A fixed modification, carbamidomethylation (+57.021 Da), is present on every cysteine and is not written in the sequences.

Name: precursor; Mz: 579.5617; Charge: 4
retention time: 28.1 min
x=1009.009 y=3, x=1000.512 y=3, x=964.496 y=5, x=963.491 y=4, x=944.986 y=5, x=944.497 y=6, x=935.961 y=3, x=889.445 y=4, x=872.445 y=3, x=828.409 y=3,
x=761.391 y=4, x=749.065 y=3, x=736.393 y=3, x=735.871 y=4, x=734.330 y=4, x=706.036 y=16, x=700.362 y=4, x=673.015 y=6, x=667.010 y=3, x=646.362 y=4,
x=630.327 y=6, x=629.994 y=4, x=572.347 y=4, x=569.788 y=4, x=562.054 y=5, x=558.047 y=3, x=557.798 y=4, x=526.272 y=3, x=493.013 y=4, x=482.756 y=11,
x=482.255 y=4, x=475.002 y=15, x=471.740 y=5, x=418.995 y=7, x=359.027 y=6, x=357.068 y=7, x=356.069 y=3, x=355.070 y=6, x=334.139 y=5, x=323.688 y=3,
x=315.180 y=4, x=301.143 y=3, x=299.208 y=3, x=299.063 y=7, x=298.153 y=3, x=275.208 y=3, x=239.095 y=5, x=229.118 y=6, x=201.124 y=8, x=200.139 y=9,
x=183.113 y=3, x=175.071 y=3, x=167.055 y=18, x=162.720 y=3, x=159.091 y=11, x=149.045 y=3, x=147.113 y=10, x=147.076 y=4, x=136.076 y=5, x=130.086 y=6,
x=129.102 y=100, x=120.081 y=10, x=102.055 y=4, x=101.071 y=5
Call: AKVEFNIRKPNEGADGQWKK [very likely, 90%]
Formula: C103H163N31O30 | Calculated mass: 2314.2182 Da | Precursor mass error: -0.2 ppm | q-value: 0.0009 | Source protein: SERPINE1 mRNA-binding protein 1 (SERBP1, Q8NC51) | Residues: 302-321 | Taxon: Homo sapiens | Stretches of unproven order: A1-K2, F5-E12, G13-A14, G16-W18
Labelled peaks: Imm-Q at 101.07; Imm-E at 102.06; Imm-F at 120.08; y1-H2O at 129.10; y1-NH3 at 130.09; y1 at 147.11; Imm-W at 159.09; b2-NH3 at 183.11; b2 at 200.14; y2 at 275.21; b3 at 299.21; y5-NH3^2 at 315.18; y5^2 at 323.69; y16^3 at 629.99; y16^3 isotope at 630.33; y5 at 646.36; y17^3 at 673.02; y18^3 at 706.04; y6 at 761.39; y8 at 889.45; y16^2 at 944.50; y17-NH3^2 at 1000.51; y17^2 at 1009.01

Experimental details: In terms of species, the sample is from Homo sapiens. The proteins had been digested by trypsin. For these measurements the instrument was Orbitrap Exploris 240 and fragmentation was done by HCD.